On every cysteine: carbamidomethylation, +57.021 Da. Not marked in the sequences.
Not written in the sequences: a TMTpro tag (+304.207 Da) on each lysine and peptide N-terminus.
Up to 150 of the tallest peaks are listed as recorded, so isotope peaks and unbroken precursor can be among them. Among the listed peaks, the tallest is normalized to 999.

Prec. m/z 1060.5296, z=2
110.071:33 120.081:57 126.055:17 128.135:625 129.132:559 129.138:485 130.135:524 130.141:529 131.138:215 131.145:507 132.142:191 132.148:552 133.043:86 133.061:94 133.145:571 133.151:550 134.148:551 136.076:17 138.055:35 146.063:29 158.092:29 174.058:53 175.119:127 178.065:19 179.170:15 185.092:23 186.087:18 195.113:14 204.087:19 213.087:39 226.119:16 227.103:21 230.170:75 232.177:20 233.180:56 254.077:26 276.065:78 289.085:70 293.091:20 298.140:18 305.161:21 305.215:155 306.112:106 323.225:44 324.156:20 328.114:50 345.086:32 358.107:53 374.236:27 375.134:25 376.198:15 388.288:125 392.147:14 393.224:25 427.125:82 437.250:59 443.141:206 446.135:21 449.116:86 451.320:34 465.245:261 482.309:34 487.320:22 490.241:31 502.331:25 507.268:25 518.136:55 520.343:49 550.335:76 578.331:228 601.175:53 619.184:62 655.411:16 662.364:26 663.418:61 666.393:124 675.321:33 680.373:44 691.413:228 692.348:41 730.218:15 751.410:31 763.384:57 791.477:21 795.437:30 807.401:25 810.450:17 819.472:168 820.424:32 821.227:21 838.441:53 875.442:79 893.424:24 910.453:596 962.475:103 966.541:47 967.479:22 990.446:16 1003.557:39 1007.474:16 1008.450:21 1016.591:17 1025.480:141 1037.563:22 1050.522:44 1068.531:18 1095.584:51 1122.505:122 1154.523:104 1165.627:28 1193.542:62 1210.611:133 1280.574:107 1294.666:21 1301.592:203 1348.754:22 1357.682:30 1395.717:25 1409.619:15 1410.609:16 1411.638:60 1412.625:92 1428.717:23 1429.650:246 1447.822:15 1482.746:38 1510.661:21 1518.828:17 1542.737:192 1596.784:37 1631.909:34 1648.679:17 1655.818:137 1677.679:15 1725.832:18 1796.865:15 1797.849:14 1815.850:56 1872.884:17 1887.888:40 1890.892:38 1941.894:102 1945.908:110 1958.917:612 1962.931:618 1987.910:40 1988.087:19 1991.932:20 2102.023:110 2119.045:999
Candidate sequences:
* CLIQFEDFANANAFR (99%)
Mods: only the fixed ones; Mass error: -1.7 ppm; Matched intensity: 60%; Backbone bonds with an ion: 12 of 14; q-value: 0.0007; Neutral mass: 2119.045 Da; Specificity: one end was not made by the enzyme; Order not shown by the fragments: N10-A11, A13-F14
Peak identities:
m/z 128.135: tag reporter
m/z 910.453: y8
m/z 133.145: tag reporter
m/z 129.132: tag reporter
m/z 132.148: tag reporter
m/z 134.148: tag reporter
m/z 133.151: tag reporter
m/z 130.141: tag reporter
m/z 130.135: tag reporter
m/z 131.145: tag reporter
m/z 129.138: tag reporter
m/z 465.245: b1
m/z 1429.650: y12
m/z 691.413: b3
m/z 578.331: b2
m/z 131.138: tag reporter
m/z 1301.592: y11
m/z 132.142: tag reporter
m/z 819.472: b4
m/z 305.215: cleaved tag
m/z 1025.480: y9
m/z 1655.818: y14
m/z 1210.611: b7
m/z 175.119: y1
m/z 1154.523: y10
m/z 1412.625: y12-NH3
m/z 133.043: imm(C(cam))
m/z 550.335: a2
m/z 663.418: a3
m/z 1411.638: y12-H2O
m/z 437.250: a1
m/z 763.384: y7
m/z 120.081: imm(F)
m/z 1095.584: b6
m/z 966.541: b5
m/z 692.348: y6
m/z 675.321: y6-NH3
m/z 490.241: y4-NH3
m/z 1357.682: b8
m/z 158.092: y1-NH3
m/z 507.268: y4
m/z 393.224: y3
m/z 893.424: y8-NH3
m/z 1428.717: b9
m/z 791.477: a4
m/z 1008.450: y9-NH3
m/z 305.161: y2-NH3
m/z 186.087: AN internal
m/z 1007.474: y9-H2O
m/z 376.198: y3-NH3
m/z 392.147: FED internal

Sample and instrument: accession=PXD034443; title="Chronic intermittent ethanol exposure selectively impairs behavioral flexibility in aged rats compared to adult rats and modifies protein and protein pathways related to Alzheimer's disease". The sample was prepared from Rattus norvegicus. Conditions of this sample: material: hippocampus; time: aged (70 weeks old at start); tmt mix: ethanol gavage and water gavage rats; fraction: 8. The protein sample was treated with trypsin for digestion. The data come from Q Exactive HF.